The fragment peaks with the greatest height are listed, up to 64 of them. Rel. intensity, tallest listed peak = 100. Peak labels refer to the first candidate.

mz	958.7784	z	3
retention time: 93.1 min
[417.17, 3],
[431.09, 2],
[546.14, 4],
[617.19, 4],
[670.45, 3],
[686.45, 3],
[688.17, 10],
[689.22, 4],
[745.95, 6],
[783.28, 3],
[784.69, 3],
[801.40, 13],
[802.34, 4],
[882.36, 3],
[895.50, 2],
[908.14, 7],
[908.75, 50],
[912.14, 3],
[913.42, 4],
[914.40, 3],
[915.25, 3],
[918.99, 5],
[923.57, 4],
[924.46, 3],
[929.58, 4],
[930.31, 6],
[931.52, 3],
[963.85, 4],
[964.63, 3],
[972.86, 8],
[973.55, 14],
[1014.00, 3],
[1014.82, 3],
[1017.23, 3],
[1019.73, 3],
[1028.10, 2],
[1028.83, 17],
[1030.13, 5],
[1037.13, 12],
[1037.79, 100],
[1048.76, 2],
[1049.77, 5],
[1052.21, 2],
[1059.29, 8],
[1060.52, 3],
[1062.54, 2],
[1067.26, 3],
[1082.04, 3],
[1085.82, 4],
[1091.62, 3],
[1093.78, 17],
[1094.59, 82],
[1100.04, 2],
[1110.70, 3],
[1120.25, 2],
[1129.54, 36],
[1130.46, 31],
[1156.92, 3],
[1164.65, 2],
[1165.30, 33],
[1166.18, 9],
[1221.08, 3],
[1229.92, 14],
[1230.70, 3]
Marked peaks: y9 (1062.54), y13^2 (745.95), y16^2 (908.75), y17^2 (972.86), y18^2 (1037.79), y19^2 (1093.78), y20^2 (1129.54), y21^2 (1165.30), y22^2 (1229.92), b3 (417.17), b4 (546.14), b5 (617.19), b6 (688.17), b7 (801.40), b8 (930.31), b9 (1059.29), b7-H2O (783.28), y18-H2O^2 or y18-NH3^2 (1028.83), b6 isotope (689.22), b7 isotope (802.34)
First choice: DDWEAALEEPEVAENNEVVTEKKET - probable, 90%
Modified residues: none | Chemical formula: C122H188N30O50 | Calculated mass: 2873.3091 Da | Backbone bonds with an ion: 9 of 24

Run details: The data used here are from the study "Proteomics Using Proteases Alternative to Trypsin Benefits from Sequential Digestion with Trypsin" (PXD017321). Origin (species): Schizosaccharomyces pombe OY26. The study compares proteases alternative to trypsin (elastase, AspN, GluC, chymotrypsin, proteinase K), alone or in sequential digestion with trypsin, for protein identification and sequence coverage in fission yeast whole cell lysates. The runs deposited here are replicate digests of one lysate with AspN or GluC. Recorded for this sample: strain: oy26; material: whole cell lysate; extract: in-gel digest with AspN. Protein cleavage by Asp-N. The mass spectrometer used was LTQ Orbitrap Elite, with CID as the fragmentation method. Expect fragment mass errors of up to 0.5 m/z.